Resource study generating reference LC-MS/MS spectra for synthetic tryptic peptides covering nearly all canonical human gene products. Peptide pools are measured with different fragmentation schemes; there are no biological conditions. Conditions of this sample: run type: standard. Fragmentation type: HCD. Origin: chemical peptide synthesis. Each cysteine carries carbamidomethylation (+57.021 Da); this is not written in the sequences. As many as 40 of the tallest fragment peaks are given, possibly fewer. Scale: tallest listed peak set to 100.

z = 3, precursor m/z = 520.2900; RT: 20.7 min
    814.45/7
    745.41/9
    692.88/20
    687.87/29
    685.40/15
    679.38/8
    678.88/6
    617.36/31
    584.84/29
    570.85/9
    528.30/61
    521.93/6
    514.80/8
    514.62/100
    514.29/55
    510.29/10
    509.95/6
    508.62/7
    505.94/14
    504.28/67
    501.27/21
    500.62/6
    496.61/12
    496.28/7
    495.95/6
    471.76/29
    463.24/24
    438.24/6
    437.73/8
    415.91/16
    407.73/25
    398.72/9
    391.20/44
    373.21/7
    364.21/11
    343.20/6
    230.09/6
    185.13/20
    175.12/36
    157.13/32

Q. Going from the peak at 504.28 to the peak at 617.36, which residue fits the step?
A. The match is leucine or isoleucine (L/I): gap 113.08, residue mass 113.08.

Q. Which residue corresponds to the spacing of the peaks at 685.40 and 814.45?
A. Difference 129.05, in line with glutamate (E) (residue mass 129.04).

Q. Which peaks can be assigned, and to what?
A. a2 157.13, y1 175.12, b2 185.13, b6 2+ 343.20, y6-H2O 2+ 364.21, y6 2+ 373.21, y3 391.20, b7-H2O 2+ 398.72, b7 2+ 407.73, y7 2+ 437.73, b8-NH3 2+ 463.24, b8 2+ 471.76, y12 3+ 496.61, y4 504.28, precursor-H2O 3+ 514.29, precursor-NH3 3+ 514.62, b9 2+ 528.30, b10 2+ 584.84, y5 617.36, y11-H2O 2+ 678.88, y11-H2O 2+ iso1 679.38, b6 685.40, y11 2+ 687.87, b12 2+ 692.88, y6 745.41, b7 814.45

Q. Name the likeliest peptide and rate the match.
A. ALERSKEQLLSER [very high]